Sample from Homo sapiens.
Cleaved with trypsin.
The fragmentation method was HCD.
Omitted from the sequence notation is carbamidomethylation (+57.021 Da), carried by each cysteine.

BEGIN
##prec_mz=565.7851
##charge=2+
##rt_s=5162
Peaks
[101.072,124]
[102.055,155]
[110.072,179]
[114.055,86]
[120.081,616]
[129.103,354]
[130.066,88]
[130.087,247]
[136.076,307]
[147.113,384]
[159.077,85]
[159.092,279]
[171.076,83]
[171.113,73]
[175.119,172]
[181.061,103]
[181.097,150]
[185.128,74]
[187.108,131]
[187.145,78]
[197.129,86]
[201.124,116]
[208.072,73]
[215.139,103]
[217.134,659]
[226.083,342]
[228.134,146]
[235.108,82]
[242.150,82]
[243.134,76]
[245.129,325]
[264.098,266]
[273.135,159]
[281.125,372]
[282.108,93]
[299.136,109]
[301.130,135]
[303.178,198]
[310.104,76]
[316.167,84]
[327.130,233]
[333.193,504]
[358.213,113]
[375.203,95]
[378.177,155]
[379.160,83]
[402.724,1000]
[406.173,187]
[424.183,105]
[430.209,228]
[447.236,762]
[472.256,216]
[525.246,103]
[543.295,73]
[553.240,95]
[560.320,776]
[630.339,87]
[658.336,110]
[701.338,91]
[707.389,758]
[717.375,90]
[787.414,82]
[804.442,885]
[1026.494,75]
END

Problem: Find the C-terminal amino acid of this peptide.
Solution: Lysine, symbol K.

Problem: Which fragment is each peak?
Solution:
| m/z | ion |
|---|---|
| 147.11 | y1 |
| 333.19 | y2 |
| 447.24 | y3 |
| 560.32 | y4 |
| 707.39 | y5 |
| 804.44 | y6 |
| 402.72 | y6 2+ |
| 226.08 | b2 |
| 327.13 | b3 |
| 424.18 | b4 |
| 129.10 | y1-H2O |
| 130.09 | y1-NH3 |
| 316.17 | y2-NH3 |
| 430.21 | y3-NH3 |
| 543.30 | y4-NH3 |
| 787.41 | y6-NH3 |
| 208.07 | b2-H2O |
| 310.10 | b3-NH3 |
| 406.17 | b4-H2O |
| 553.24 | b5-H2O |
| 299.14 | a3 |
| 217.13 | internal PF-CO |
| 228.13 | internal LN |
| 245.13 | internal PF |
| 273.14 | internal NW-CO |
| 301.13 | internal NW |
| 358.21 | internal PFL |
| 375.20 | internal FLN |
| 472.26 | internal PFLN |
| 658.34 | internal PFLNW |
| 101.07 | imm Q |
| 120.08 | imm F |
| 159.09 | imm W |

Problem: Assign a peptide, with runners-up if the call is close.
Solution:
- (pyro)-QNTPFLNWK | 99%